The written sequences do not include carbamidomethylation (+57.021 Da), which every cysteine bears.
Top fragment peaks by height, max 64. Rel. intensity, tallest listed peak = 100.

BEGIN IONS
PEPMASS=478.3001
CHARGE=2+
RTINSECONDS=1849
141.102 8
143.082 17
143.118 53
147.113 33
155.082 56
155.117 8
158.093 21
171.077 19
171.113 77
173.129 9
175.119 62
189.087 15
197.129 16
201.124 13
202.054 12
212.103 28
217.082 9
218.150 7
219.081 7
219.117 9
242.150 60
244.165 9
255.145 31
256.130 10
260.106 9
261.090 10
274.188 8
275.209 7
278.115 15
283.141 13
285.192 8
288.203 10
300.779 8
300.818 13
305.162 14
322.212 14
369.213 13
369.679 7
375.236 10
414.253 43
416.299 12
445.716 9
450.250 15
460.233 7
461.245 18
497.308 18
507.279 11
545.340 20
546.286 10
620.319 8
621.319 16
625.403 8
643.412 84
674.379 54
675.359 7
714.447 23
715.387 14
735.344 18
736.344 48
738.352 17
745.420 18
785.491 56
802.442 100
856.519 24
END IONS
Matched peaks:
147.113	y1 +K
275.209	y2 +K
643.412	y6
322.212	y6 2+
714.447	y7 +A
785.491	y8 +A
856.519	y9 +A
171.113	b2 +VA
242.150	b3 +A
625.403	y6-H2O
143.118	a2
256.130	int. PGT
369.213	int. PGTL
497.308	int. PGTLK
Possible identities:
1. VAAAPGTLKK - 99%
Modifications: none
Elemental formula: C43H78N12O12
Precursor mass error: -0.6 ppm
Measured neutral mass: 954.586 Da

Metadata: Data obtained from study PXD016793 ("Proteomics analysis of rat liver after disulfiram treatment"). Sampled organism(s): Rattus norvegicus. Sample details: strain: Sprague-Dawley; material: liver; treatment: disulfiram; dose: 100 mg/kg body weight; medium: standard diet; time: 12 weeks. The digesting enzyme was trypsin. Fragmentation by HCD; spectra measured on Q Exactive.